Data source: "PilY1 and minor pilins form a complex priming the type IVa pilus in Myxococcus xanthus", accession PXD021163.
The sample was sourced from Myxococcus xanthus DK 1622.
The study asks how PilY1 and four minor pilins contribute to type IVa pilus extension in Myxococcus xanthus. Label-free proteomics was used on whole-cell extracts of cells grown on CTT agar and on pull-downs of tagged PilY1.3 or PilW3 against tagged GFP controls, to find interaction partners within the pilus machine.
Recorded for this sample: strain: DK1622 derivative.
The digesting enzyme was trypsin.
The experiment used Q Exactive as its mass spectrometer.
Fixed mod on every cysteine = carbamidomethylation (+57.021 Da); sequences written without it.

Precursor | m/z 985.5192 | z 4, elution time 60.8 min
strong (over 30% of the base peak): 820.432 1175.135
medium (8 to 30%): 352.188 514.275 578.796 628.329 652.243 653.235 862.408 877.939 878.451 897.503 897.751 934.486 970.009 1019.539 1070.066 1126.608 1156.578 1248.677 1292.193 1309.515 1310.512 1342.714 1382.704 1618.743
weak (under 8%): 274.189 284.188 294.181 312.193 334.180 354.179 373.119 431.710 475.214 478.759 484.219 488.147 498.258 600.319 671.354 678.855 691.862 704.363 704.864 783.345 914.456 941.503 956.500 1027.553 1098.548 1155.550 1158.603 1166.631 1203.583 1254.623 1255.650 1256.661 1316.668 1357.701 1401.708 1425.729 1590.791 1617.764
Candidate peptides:
#1 ALIKNEGTEAEVTSFPITVALDTRPPNVLPGMSSEVR, probability 90%
Molecular formula: C172H284N46O57S
Calculated monoisotopic mass: 3938.0459 Da
Error: +0.5 ppm
Share of listed intensity explained: 68%
Bond coverage: 17 of 36
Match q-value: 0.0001
Taxon: Myxococcus xanthus
Assignments: {"274.189": "y2", "294.181": "int. PIT-H2O", "312.193": "int. PIT", "431.710": "y8^2", "478.759": "b9^2", "514.275": "b10^2", "578.796": "b11^2", "628.329": "b12^2", "678.855": "b13^2", "691.862": "y13^2", "820.432": "y15^2", "862.408": "y8", "877.939": "y16^2", "934.486": "y17^2", "956.500": "b9", "970.009": "y18^2", "1019.539": "y19^2", "1027.553": "b10", "1070.066": "y20^2", "1126.608": "y21^2", "1156.578": "b11", "1166.631": "y22-NH3^2", "1175.135": "y22^2", "1248.677": "y23^2", "1255.650": "b12", "1256.661": "b12 M+1", "1292.193": "y24^2", "1342.714": "y25^2", "1382.704": "y13", "1425.729": "b14-H2O", "1590.791": "b15"}